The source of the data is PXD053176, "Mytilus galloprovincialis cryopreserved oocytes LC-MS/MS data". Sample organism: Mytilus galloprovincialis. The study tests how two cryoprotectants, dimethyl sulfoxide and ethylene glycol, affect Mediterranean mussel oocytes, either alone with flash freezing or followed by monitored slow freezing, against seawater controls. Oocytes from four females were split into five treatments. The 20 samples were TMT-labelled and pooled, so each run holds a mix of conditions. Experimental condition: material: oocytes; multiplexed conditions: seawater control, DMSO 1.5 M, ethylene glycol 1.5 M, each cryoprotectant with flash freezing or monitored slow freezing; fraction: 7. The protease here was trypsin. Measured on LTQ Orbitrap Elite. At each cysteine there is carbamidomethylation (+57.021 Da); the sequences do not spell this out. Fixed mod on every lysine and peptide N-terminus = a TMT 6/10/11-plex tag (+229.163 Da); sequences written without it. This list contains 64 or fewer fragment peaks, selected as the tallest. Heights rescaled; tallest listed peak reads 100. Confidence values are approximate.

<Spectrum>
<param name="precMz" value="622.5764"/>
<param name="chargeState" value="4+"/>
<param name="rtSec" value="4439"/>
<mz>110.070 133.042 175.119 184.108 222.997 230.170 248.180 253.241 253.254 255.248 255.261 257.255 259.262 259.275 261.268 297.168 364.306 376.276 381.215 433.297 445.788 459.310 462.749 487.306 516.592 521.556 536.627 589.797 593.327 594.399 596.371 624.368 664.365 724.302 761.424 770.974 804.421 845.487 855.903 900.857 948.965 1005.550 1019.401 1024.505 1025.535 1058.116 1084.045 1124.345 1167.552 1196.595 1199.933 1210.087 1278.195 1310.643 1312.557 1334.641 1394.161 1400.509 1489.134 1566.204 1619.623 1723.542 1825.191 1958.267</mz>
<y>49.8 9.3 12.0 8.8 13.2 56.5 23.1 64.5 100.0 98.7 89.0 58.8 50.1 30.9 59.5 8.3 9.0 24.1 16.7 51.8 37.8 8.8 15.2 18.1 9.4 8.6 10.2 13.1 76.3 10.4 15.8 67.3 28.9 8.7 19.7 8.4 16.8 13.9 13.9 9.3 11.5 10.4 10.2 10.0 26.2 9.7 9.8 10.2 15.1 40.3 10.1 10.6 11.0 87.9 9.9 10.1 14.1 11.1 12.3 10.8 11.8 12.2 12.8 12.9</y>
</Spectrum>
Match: TGVHHYTGNNIELGTACGK
Match confidence: 0.99
Monoisotopic mass: 2486.2742 Da | Mass error: +0.9 ppm | Share of listed intensity explained: 40% | Bond coverage: 11 of 18 | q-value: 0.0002 | Measured neutral mass: 2486.276 Da | Residues whose order the peaks leave open: T1-V3, G8-N9, I11-T15
Explained peaks: 110.070 -> imm(H), 133.042 -> imm(C(cam)), 230.170 -> tag ion, 297.168 -> y3^2+, 376.276 -> y1, 381.215 -> b5^2+, 433.297 -> y2, 459.310 -> a3, 462.749 -> b6^2+, 487.306 -> b3, 589.797 -> b9-18^2+, 593.327 -> y3, 596.371 -> a4, 624.368 -> b4, 664.365 -> y4, 761.424 -> b5, 804.421 -> y6-18, 1025.535 -> b7, 1196.595 -> b9, 1310.643 -> b10